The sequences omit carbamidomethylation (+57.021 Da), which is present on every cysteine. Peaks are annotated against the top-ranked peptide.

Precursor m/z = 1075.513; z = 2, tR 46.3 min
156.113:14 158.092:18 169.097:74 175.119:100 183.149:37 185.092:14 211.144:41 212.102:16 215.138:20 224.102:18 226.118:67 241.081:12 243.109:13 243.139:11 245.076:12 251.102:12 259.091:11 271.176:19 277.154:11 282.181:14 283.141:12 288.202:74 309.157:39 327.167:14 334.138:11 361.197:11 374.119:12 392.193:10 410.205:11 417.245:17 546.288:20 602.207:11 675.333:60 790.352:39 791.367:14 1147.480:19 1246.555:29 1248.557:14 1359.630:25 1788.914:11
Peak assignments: -
What it could be: unknown

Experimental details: Enzyme: trypsin. The experiment used HCD for fragmentation.